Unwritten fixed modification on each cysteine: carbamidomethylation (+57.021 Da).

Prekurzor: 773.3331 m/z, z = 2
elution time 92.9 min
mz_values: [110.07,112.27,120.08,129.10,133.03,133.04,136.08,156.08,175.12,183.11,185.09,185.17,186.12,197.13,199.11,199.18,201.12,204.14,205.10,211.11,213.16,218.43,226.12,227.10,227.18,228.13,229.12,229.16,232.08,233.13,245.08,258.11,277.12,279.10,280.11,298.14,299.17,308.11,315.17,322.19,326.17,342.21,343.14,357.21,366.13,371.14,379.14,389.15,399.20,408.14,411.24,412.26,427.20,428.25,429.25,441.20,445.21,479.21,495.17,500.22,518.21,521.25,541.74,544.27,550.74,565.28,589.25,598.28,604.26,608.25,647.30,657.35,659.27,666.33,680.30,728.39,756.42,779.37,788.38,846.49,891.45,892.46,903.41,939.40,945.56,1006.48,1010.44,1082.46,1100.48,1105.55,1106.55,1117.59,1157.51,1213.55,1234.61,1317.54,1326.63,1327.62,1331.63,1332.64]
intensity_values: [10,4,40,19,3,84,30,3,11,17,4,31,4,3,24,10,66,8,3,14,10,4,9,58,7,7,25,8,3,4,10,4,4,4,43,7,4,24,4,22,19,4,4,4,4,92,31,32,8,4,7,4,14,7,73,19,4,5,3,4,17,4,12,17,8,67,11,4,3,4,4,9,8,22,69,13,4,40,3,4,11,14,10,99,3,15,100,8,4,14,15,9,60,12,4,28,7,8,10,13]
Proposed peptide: EVCFACVDGGEFR, probability 99%
Precursor error: +8.3 ppm
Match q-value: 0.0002
Protein's organism: Nematostella vectensis
Neutral mass: 1544.652 Da
Order taken from the database: E1-V2, G9-E11
Peak identities: imm F 120.08, imm C(cam) 133.04, y1 175.12, a2 201.12, b2-H2O 211.11, b2 229.12, internal-AC 232.08, internal-EF 277.12, internal-CF 308.11, y2 322.19, b3-H2O 371.14, internal-CFA 379.14, b3 389.15, b4-H2O 518.21, y5 565.28, b5-H2O 589.25, y11 2+ 659.27, y6 680.30, y7 779.37, y8 939.40, y9 1010.44, y10 1157.51, y11 1317.54

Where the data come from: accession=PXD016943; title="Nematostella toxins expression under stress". Organism: Nematostella vectensis. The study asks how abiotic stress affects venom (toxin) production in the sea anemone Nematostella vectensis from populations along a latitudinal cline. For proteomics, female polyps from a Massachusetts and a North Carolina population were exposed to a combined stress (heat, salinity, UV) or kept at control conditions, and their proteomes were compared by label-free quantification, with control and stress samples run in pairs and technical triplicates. The sample: material: whole polyps (3 females pooled); strain: North Carolina population; treatment: control (20 °C, normal conditions). The proteins underwent trypsin digestion. Instrument: Q Exactive; fragmentation: HCD.